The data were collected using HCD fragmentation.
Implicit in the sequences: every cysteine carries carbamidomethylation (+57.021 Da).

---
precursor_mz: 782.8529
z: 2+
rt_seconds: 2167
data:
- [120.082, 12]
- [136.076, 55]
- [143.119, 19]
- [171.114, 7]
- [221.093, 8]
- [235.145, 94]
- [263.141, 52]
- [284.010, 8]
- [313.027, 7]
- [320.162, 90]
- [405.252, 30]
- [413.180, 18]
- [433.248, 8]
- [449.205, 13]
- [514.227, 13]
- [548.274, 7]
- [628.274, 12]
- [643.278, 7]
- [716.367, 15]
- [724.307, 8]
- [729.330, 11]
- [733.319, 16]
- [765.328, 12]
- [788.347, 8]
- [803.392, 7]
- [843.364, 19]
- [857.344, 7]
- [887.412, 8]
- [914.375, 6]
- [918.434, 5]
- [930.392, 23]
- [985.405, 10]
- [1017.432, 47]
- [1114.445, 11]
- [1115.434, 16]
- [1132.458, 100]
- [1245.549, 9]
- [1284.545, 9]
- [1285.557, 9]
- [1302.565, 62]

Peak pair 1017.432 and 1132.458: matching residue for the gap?
Delta = 115.026; match: aspartate (D) (residue mass 115.027).

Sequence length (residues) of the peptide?
The peptide is 15 residues long.

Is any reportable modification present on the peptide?
The answer is no.

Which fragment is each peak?
136.08 is immonium Y, 143.12 is int(GI-CO), 171.11 is int(GI), 221.09 is int(YG), 235.15 is a2, 263.14 is b2, 320.16 is b3, 405.25 is a4, 413.18 is y4, 433.25 is b4, 449.21 is int(YGID), 514.23 is y5, 548.27 is b5, 628.27 is y6, 643.28 is y13-NH3²⁺, 724.31 is y14-H2O²⁺, 733.32 is y14²⁺, 843.36 is y8, 930.39 is y9, 1017.43 is y10, 1114.45 is y11-H2O, 1115.43 is y11-NH3, 1132.46 is y11, 1245.55 is y12, 1284.55 is y13-H2O, 1285.56 is y13-H2O 13C, 1302.57 is y13

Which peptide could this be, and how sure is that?
1) VYGIDSSNTNTHGAE, 0.99

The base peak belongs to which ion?
Peak at m/z 1132.458, assigned y11: the last 11 residues (DSSNTNTHGAE), charge 1+.

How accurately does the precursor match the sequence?
Calculation gives m/z 782.8473, hence an error of +7.1 ppm.